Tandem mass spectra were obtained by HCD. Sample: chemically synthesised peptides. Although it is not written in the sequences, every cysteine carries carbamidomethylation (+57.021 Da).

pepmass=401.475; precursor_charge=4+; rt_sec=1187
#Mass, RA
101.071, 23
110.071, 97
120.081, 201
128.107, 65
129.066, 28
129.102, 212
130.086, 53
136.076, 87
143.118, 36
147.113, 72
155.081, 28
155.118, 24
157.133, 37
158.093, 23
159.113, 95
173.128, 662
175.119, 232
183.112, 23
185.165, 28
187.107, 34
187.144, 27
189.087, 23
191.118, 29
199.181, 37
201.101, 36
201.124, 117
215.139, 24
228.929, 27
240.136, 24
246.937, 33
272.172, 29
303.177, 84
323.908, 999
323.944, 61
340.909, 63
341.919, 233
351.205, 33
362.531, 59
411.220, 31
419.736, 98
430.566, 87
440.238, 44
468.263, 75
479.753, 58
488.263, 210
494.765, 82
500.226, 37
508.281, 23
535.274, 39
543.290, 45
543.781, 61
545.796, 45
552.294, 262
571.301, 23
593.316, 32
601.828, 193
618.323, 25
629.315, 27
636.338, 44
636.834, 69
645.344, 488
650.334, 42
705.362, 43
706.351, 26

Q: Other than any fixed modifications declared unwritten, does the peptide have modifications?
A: None to report.

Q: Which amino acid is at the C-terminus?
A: It is arginine (R).

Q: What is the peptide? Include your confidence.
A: SILSVQHHIRQER
Estimated confidence: 0.99
Other candidates: none in contention

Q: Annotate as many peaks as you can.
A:
y1 175.119
y5++ 351.205
y6++ 419.736
y7++ 488.263
y8++ 552.294
y9++ 601.828
y10++ 645.344
y10+++ 430.566
y11+++ 468.263
b2 201.124
b9++ 508.281
y1-NH3 158.093
y4-NH3 571.301
y6-NH3++ 411.220
y7-NH3++ 479.753
y8-H2O++ 543.290
y8-NH3++ 543.781
y9-NH3++ 593.316
y10-H2O++ 636.338
y10-NH3++ 636.834
b2-H2O 183.112
a2 173.128
int SV-CO 159.113
int SV 187.107
immonium Q 101.071
immonium H 110.071

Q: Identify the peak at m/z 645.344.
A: You are looking at y10++ at m/z 645.344, which corresponds to the last 10 residues (SVQHHIRQER), charge 2+.

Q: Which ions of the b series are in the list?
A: b2 and b9.

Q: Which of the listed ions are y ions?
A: y1, y5, y6, y7, y8, y9, y10 and y11.